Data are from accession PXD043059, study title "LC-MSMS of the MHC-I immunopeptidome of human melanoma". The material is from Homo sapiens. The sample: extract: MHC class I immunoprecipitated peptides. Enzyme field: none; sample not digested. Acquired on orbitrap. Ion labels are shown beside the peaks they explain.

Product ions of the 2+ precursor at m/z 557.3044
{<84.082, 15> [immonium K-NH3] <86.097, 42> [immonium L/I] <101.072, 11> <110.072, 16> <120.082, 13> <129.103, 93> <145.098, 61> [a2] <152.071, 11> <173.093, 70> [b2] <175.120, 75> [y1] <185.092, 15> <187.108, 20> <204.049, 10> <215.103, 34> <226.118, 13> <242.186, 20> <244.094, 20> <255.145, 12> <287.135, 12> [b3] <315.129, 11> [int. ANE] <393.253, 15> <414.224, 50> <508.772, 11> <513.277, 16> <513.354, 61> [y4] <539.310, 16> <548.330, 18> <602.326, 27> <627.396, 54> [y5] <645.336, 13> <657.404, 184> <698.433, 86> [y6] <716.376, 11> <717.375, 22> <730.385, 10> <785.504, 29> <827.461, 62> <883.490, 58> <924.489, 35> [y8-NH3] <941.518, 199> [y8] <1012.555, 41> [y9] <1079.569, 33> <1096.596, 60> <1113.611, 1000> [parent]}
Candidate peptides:
1) TANEANPLKR, firm
Chemical formula: C46H80N16O16; Theoretical neutral mass: 1112.5938 Da; Precursor error: +0.4 ppm; Bonds covered: 7 of 9; Observed mass: 1112.594 Da; Residues the ladder does not order: P7-K9